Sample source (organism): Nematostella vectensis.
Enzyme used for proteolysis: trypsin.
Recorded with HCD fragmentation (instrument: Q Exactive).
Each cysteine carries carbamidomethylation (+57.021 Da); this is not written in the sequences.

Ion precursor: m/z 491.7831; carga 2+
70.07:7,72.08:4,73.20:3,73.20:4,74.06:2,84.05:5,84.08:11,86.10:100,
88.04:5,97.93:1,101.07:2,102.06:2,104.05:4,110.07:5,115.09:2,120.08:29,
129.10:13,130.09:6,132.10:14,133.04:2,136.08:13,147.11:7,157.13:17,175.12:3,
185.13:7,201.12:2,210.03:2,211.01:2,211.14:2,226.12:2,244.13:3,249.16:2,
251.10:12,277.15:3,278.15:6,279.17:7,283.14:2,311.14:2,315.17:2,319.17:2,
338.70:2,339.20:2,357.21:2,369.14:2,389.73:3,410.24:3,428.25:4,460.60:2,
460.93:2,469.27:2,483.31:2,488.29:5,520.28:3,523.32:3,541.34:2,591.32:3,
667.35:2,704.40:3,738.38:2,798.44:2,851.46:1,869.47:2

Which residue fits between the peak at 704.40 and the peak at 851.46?
Gap of 147.06 observed, consistent with residue mass 147.07 for phenylalanine (F).

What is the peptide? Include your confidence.
LADKLYFL, 99%

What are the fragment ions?
84.08 imm(K-NH3)
86.10 imm(L/I)
88.04 imm(D)
120.08 imm(F)
132.10 y1
136.08 imm(Y)
157.13 a2
185.13 b2
244.13 internal-DK
249.16 internal-LY-CO
277.15 internal-LY
279.17 y2
283.14 internal-YF-CO
311.14 internal-YF
315.17 internal-ADK
357.21 internal-DKL
410.24 b4-H2O
428.25 b4
520.28 internal-DKLY
523.32 b5-H2O
541.34 b5
704.40 b6
798.44 y6
851.46 b7
869.47 y7

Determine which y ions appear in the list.
y1, y2, y6 and y7.